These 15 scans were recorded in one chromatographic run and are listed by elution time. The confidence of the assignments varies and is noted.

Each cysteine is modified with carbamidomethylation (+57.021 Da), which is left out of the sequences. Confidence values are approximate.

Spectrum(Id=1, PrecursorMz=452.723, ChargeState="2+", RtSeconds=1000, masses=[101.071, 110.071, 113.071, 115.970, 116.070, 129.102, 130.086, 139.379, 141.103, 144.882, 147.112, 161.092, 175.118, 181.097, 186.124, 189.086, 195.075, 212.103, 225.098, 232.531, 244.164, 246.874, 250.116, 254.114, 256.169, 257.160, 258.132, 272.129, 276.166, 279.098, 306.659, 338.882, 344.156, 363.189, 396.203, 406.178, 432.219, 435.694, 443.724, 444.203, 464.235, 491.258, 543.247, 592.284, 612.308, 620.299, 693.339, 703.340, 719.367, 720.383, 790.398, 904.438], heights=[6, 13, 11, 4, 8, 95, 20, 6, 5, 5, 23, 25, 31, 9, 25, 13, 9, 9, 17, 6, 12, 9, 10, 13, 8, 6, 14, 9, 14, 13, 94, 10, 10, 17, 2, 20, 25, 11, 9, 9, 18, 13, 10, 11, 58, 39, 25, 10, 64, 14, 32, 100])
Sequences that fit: {"NPTQTSEK": "98%"}
Calculated mass: 903.4298 Da
Explained intensity: 36%
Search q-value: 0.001
Ion assignments: {"Q immonium": 101.07, "y1-H2O": 129.10, "y1-NH3": 130.09, "y1": 147.11, "b2-NH3": 195.08, "b2": 212.10, "y3": 363.19, "parent-NH3²⁺": 444.20, "y4": 464.24, "y5": 592.28, "y6": 693.34, "y7": 790.40, "parent": 904.44}

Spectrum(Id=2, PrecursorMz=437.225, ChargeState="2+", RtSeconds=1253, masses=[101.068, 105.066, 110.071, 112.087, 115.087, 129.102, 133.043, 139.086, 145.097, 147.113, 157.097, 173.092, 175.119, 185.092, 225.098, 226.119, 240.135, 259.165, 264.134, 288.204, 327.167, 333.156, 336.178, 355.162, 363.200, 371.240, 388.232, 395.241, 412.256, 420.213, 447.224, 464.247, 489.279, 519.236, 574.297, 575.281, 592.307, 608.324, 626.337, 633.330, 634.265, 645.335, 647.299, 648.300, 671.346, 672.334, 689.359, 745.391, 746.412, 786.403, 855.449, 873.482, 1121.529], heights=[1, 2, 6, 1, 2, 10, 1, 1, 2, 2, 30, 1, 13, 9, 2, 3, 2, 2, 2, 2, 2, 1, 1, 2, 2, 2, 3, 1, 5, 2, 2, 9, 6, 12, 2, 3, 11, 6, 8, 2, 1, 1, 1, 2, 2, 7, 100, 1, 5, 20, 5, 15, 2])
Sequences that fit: not identified

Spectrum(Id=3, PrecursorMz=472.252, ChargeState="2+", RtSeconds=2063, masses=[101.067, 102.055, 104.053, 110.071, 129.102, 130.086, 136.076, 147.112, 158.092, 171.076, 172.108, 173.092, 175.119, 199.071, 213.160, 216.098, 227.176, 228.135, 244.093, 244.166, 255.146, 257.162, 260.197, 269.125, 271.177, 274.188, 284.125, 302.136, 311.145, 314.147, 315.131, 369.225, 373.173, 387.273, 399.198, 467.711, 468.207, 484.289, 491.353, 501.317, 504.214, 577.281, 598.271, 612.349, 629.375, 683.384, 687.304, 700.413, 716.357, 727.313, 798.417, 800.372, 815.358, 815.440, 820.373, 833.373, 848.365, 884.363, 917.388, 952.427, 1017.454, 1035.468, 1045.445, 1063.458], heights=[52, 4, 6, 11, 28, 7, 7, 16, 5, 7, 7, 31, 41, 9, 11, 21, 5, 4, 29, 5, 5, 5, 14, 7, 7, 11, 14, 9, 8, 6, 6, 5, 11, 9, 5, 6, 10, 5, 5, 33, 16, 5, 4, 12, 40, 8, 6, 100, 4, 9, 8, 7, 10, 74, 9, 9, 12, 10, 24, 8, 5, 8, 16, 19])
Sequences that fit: {"QDLQQGVR": "35%"}
Ion assignments: {"y1-NH3": 158.09, "y1": 175.12, "a2": 216.10, "b2": 244.09, "y2-NH3": 257.16, "y2": 274.19, "int QQG": 314.15, "b4-NH3": 468.21, "y6-NH3": 683.38, "y6": 700.41, "y7-NH3": 798.42, "y7": 815.44}

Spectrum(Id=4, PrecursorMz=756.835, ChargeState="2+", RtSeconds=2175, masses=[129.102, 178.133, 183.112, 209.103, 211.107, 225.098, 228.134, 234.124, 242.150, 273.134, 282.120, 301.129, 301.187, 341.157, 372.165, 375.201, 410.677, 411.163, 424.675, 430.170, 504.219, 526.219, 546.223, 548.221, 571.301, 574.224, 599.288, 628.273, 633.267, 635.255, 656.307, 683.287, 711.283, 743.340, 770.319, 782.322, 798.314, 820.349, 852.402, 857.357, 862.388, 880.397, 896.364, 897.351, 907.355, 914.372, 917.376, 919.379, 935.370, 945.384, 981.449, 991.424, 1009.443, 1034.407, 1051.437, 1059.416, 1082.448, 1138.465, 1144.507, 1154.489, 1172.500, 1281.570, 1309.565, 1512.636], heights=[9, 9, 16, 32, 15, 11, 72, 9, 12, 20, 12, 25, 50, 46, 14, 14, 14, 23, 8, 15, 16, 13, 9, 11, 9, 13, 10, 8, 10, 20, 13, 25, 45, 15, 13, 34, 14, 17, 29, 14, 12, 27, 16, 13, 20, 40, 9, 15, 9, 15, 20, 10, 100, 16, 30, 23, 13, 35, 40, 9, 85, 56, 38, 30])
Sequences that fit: unknown

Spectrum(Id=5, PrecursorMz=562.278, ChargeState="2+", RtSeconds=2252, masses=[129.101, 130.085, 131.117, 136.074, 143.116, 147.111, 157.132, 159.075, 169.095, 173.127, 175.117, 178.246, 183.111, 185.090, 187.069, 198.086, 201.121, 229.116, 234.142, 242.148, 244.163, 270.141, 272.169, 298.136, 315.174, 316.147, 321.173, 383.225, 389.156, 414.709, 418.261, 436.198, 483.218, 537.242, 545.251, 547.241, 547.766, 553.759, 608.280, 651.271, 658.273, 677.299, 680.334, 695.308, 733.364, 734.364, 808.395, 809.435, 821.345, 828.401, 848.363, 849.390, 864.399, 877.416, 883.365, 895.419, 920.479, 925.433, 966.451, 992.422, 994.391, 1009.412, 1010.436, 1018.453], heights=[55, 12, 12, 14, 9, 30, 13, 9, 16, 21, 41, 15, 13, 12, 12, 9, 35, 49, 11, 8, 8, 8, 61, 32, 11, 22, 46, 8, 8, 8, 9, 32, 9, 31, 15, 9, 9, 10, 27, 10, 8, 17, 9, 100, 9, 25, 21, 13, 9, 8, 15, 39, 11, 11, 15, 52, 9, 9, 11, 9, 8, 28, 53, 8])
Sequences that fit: {"VESLSGMCLK": "95%"}
Calculated mass: 1122.5413 Da
Explained intensity: 37%
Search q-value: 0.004
Ion assignments: {"y1-H2O": 129.10, "y1-NH3": 130.09, "y1": 147.11, "a2": 201.12, "b2": 229.12, "b3-H2O": 298.14, "b3": 316.15, "parent-NH3²⁺": 553.76, "y5": 608.28, "y6-H2O": 677.30, "y6": 695.31, "y7": 808.40, "y8-H2O": 877.42, "y8": 895.42}

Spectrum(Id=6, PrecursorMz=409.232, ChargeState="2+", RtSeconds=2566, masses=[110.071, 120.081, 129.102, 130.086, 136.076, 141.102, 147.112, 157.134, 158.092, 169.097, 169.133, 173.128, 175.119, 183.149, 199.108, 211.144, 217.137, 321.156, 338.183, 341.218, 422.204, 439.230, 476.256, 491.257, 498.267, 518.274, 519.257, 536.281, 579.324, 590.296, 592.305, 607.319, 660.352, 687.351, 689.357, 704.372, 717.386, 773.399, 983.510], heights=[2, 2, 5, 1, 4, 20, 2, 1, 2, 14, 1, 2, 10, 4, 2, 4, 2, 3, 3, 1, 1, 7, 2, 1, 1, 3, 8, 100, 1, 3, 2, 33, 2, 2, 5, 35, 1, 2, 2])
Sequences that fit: {"LPAPTYR": "55%", "LPATPYR": "20%"}
Ion assignments for the leading candidate: {"Y immonium": 136.08, "int PA-CO": 141.10, "y1-NH3": 158.09, "int PA": 169.10, "y1": 175.12, "a2": 183.15, "int PT": 199.11, "b2": 211.14, "y2-NH3": 321.16, "y2": 338.18, "y3-NH3": 422.20, "y3": 439.23, "y4-H2O": 518.27, "y4-NH3": 519.26, "y4": 536.28, "y5-NH3": 590.30, "y5": 607.32, "y6-NH3": 687.35, "y6": 704.37}

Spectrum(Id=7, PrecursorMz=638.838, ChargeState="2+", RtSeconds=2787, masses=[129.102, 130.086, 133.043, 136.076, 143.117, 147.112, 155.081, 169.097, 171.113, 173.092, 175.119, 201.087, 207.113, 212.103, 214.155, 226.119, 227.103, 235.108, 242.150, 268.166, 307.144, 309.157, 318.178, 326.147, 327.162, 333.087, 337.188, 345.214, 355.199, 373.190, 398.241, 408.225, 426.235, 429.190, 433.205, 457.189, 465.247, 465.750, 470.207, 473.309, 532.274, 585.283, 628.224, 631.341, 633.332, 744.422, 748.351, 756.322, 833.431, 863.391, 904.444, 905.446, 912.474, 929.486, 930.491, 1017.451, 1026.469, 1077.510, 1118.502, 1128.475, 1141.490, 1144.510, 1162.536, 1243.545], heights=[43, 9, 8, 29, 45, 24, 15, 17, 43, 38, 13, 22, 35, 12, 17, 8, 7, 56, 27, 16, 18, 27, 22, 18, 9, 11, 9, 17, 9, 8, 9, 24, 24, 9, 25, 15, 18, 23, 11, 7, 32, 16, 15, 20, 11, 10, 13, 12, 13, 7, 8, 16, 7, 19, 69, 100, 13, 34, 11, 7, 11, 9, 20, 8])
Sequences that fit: {"YALPNNMKPTK": "75%"}
Ion assignments: {"y1-H2O": 129.10, "y1-NH3": 130.09, "Y immonium": 136.08, "y1": 147.11, "a2": 207.11, "b2": 235.11, "y3": 345.21, "y8²⁺": 465.25, "y4": 473.31, "y8": 929.49}

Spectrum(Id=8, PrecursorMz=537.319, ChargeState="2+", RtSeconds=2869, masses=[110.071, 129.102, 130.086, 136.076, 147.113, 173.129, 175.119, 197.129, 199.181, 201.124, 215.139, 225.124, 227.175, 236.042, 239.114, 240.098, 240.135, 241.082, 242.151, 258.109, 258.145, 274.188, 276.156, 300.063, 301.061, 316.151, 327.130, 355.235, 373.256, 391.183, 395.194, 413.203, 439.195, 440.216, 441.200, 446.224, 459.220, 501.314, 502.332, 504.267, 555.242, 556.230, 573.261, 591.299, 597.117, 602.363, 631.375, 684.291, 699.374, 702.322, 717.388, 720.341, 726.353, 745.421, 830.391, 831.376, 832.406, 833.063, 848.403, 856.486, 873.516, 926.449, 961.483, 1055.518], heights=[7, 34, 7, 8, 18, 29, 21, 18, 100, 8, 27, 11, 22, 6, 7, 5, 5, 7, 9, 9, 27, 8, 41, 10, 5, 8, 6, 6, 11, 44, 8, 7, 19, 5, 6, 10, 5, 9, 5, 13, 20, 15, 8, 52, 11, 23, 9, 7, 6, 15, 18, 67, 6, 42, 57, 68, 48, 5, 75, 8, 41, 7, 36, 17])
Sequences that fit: {"SLKNELLTR": "85%"}
Calculated mass: 1072.6241 Da
Explained intensity: 13%
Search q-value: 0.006
Ion assignments: {"a2": 173.13, "y1": 175.12, "b2": 201.12, "y4": 502.33, "y5": 631.38, "y6": 745.42, "y7-NH3": 856.49, "y7": 873.52}
Apparently also in the isolation window: LLQESIDEK, 2+, precursor 537.79. Ions: y1 147.11, b2 227.18, y2 276.16, b3 355.24, y3 391.18, y4 504.27, y5 591.30, y6 720.34, y7 848.40, y8 961.48

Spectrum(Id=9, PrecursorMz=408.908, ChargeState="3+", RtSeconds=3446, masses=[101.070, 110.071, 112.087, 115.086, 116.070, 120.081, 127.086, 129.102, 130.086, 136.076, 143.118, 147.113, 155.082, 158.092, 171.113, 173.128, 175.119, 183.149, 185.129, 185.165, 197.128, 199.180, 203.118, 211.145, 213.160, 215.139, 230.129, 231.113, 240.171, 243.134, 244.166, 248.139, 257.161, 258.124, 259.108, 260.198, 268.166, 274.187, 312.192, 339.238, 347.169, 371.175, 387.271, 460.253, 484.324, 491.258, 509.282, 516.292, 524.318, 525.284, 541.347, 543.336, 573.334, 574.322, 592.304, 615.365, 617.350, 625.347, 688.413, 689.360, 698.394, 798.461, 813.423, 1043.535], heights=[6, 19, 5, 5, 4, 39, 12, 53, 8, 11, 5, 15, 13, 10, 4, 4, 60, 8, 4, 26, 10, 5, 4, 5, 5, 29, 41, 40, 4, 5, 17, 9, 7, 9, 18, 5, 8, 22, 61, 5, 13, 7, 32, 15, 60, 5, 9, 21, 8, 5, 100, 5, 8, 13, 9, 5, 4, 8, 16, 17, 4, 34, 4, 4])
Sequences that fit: not identified

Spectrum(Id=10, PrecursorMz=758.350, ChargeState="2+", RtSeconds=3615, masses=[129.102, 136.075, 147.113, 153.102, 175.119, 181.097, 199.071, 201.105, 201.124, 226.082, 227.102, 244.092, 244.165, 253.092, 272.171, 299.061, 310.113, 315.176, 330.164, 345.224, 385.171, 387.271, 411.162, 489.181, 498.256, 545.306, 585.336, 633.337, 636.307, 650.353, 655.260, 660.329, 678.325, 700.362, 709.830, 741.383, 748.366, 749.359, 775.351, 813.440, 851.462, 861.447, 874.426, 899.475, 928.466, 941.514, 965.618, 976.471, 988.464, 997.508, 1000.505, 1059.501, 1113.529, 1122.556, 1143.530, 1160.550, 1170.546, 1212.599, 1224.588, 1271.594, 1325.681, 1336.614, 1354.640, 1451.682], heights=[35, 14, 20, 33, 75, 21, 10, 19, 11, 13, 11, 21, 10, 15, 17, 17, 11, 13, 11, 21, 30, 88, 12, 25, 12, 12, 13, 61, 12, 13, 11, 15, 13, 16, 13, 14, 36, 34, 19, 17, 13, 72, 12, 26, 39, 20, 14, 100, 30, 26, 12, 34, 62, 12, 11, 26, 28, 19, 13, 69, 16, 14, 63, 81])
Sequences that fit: no peptide assigned

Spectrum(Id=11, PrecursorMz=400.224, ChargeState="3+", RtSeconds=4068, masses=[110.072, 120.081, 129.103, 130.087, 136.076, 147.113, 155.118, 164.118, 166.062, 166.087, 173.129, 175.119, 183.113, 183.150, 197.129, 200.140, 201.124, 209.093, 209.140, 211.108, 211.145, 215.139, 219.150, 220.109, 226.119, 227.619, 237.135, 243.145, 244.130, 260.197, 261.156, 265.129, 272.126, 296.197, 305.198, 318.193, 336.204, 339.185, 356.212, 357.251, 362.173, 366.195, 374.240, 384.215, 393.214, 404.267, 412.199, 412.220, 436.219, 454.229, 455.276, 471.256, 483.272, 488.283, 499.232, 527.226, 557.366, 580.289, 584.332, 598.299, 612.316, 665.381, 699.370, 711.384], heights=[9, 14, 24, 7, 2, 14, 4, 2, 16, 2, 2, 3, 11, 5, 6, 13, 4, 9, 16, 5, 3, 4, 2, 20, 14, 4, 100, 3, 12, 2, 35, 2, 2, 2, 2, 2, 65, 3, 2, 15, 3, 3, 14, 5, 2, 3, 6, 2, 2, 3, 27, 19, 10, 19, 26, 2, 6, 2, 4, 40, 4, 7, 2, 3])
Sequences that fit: {"KKFSYGNNLK": "85%"}
Calculated mass: 1197.6506 Da
Explained intensity: 18%
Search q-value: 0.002
Ion assignments: {"F immonium": 120.08, "b2²⁺": 129.10, "y1-NH3": 130.09, "Y immonium": 136.08, "y1": 147.11, "y2": 260.20, "y3": 374.24, "b3": 404.27, "y4-NH3": 471.26, "y4": 488.28, "b6": 711.38}

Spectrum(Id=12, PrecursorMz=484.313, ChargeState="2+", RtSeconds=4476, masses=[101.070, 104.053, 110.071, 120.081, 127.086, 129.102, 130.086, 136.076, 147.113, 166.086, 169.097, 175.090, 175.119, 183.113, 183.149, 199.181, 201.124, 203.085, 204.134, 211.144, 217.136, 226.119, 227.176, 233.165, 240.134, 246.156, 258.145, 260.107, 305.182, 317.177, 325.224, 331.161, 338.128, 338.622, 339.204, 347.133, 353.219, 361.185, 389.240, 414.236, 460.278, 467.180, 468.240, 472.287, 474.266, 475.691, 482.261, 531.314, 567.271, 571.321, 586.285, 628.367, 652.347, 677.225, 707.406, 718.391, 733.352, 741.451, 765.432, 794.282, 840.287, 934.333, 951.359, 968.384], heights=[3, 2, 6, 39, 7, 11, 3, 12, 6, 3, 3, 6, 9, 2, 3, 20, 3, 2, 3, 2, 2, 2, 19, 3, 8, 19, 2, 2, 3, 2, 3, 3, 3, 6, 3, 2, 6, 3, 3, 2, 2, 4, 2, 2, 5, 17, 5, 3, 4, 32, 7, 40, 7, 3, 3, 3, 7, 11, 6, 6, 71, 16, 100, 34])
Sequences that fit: not identified
Some peaks fit a peptide that may have been co-isolated: KSDPSAFFPLDAR, 3+, precursor 484.25. Ions: y1 175.12, y2 246.16, b3 331.16, y3 361.19, y4 474.27, y5 571.32, b6 586.29, y6 718.39, b7 733.35

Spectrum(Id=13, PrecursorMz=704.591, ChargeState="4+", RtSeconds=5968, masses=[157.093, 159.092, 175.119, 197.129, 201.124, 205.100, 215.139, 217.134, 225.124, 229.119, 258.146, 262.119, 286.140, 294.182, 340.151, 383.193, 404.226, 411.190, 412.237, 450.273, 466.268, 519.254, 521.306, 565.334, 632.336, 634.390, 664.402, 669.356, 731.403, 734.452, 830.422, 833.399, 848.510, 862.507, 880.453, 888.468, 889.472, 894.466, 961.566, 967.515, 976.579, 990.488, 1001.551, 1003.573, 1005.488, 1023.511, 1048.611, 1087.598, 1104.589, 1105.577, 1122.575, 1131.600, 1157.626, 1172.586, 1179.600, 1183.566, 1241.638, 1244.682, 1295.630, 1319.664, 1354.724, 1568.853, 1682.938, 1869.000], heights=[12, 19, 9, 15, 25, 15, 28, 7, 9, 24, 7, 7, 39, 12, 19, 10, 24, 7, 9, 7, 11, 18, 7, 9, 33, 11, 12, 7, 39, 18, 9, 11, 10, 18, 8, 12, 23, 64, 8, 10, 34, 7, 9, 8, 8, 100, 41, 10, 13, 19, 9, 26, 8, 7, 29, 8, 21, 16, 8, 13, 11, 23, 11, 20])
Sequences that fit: no reliable match

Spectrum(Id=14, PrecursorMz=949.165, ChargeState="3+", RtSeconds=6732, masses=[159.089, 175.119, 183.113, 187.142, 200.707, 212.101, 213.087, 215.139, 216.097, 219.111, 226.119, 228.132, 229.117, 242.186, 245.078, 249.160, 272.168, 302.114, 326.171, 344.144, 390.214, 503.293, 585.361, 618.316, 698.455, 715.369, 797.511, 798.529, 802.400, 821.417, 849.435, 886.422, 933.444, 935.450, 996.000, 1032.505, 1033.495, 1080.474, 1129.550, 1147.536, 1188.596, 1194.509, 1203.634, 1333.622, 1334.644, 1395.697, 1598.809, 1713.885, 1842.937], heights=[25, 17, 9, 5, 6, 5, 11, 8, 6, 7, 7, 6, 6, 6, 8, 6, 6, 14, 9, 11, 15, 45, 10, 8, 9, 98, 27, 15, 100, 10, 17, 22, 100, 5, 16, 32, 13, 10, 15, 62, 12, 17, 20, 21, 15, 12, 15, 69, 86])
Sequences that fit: unassigned
Some peaks fit a peptide that may have been co-isolated: KIETIIVKPDAGDFADEFVEDMWDVMSPDITNR, 4+, precursor 949.96. Ions: y1 175.12, b2 242.19, y4 503.29, b5 585.36, y6 715.37, b7 797.51, y7 802.40, y8 933.44, y10 1147.54, y11 1333.62, b17 1842.94

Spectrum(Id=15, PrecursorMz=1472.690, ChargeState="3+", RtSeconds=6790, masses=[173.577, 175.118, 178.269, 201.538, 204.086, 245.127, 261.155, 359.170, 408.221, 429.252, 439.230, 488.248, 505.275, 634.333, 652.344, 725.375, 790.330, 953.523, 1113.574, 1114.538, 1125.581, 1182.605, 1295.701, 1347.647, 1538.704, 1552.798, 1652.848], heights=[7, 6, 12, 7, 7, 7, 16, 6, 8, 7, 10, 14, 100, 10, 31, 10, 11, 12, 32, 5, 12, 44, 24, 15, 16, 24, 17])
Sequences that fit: unassigned

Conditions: Experimental condition: organism: Cuerna striata; material: spermatostyles (pooled from several males); extract: SDS-PAGE gel slice, in-gel tryptic digest; fraction: gel slice 2. Digestion was done with trypsin. The mass spectrometer used for acquisition was Orbitrap Fusion Lumos.